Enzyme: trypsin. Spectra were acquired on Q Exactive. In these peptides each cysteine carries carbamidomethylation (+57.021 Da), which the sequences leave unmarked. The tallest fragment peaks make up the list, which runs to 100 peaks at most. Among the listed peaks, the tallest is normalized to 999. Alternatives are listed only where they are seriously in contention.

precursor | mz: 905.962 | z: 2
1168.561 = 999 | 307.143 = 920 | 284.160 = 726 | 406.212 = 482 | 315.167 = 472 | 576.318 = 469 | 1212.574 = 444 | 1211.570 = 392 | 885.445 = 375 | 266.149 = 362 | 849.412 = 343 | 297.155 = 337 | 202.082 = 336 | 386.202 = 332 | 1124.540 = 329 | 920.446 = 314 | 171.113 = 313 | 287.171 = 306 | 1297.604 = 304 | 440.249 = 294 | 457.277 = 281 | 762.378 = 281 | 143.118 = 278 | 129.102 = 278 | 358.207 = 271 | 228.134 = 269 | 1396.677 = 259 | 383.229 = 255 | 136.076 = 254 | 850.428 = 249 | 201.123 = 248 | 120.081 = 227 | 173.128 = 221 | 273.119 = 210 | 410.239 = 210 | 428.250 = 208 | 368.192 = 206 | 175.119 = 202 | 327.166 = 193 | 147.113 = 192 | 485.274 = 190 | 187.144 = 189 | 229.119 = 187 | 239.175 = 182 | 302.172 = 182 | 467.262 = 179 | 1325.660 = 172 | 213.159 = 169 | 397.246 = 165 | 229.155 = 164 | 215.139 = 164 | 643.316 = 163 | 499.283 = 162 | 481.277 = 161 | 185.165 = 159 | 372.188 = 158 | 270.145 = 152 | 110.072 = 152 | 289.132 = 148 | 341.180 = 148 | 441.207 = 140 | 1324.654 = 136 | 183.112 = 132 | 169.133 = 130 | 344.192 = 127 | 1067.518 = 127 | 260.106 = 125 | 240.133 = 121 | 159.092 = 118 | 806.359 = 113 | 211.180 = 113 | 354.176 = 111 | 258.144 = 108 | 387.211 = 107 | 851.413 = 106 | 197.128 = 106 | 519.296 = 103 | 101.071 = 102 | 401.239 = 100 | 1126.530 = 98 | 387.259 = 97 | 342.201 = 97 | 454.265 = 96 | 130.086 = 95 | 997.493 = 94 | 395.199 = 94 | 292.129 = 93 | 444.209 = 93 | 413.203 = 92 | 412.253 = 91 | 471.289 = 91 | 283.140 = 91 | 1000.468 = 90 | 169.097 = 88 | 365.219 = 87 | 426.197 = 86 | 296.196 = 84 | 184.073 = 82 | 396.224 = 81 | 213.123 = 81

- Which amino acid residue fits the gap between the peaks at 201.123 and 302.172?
  A residue mass of 101.048, that of threonine (T), matches the observed gap of 101.049.

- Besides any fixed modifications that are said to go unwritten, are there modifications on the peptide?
  No.

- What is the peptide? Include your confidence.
  LSTIVEPADLETFYGR (confidence 99%)

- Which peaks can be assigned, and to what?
  120.081 (F immonium), 136.076 (Y immonium), 173.128 (a2), 175.119 (y1), 183.112 (b2-H2O), 201.123 (b2), 284.160 (b3-H2O), 302.172 (b3), 342.201 (internal-IVE), 395.199 (y3), 397.246 (b4-H2O), 401.239 (internal-STIV), 643.316 (y5), 849.412 (y15++), 885.445 (y7), 1000.468 (y8), 1168.561 (y10), 1297.604 (y11), 1396.677 (y12)

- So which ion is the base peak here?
  For m/z 1168.561, the assignment is y10: the last 10 residues (PADLETFYGR), charge 1+.

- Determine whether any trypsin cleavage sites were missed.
  Zero.

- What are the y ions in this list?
  y1, y3, y5, y7, y8, y10, y11, y12 and y15.